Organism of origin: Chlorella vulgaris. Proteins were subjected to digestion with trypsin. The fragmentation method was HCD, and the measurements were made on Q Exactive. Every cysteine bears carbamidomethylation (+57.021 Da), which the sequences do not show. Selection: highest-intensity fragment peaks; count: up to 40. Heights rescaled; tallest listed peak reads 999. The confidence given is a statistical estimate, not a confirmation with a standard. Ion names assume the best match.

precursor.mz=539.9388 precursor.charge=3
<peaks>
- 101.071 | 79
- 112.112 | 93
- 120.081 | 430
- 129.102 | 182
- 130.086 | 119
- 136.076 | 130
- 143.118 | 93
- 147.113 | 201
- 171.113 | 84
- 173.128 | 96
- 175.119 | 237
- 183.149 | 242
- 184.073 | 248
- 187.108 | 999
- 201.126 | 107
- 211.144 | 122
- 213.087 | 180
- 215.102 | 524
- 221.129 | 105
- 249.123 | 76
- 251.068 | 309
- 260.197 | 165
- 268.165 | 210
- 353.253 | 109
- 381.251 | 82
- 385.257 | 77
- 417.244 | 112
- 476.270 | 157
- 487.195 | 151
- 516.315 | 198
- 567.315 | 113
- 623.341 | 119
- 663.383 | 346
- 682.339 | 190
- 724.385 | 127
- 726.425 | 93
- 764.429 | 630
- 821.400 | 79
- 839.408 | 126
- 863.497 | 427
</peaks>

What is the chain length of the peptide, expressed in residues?
Residues: 15.

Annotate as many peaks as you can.
Imm-F (120.08) | y1-H2O (129.10) | y1-NH3 (130.09) | y1 (147.11) | a2 (183.15) | b2 (211.14) | y2 (260.20) | b3 (268.17) | a4 (353.25) | b4 (381.25) | y4 (476.27) | b6 (567.32) | y5 (623.34) | b7 (682.34) | y6 (724.39) | y7-H2O (821.40) | y7 (839.41)

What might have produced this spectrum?
PLGLADDPDTFSELK [near certain]

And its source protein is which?
Chlorophyll a-b binding protein, chloroplastic (D9Q98_006051, A0A9D4Z0X1), residues 200 to 214 (not unique: other genes encoding it, 1).

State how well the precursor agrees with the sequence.
Referenced to the computed m/z of 539.9384, the error is +0.7 ppm.

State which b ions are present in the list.
b2, b3, b4, b6 and b7.

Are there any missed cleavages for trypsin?
Missed cleavages: none.